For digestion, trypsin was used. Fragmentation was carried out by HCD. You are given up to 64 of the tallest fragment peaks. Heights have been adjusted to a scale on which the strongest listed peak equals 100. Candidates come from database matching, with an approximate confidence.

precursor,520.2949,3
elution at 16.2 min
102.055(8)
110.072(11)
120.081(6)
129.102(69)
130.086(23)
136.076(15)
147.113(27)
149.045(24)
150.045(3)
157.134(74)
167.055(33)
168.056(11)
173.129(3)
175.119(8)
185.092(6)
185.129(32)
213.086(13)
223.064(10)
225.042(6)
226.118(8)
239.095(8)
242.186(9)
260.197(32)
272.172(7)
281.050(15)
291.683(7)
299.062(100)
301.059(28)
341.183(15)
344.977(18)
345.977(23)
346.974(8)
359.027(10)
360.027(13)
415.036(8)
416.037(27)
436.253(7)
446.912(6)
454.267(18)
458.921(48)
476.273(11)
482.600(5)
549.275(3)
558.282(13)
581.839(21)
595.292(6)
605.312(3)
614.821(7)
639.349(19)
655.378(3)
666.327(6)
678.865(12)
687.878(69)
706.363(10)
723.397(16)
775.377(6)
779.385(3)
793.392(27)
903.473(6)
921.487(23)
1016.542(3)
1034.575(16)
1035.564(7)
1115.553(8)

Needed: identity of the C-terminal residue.
Lysine, symbol K.

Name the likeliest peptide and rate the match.
LAPDKLKSTESELK, high, 99%

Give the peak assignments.
immonium E 102.055, y1-H2O 129.102, y1-NH3 130.086, y1 147.113, a2 157.134, b2 185.129, y2-H2O 242.186, y2 260.197, internal PDK 341.183, internal PDKL 454.267, y12³⁺ 458.921, y4 476.273, y13³⁺ 482.600, y10²⁺ 581.839, y5 605.312, y11²⁺ 639.349, y12-H2O²⁺ 678.865, y12²⁺ 687.878, y6 706.363, y13²⁺ 723.397, y7-H2O 775.377, y7 793.392, y8-H2O 903.473, y8 921.487, y9 1034.575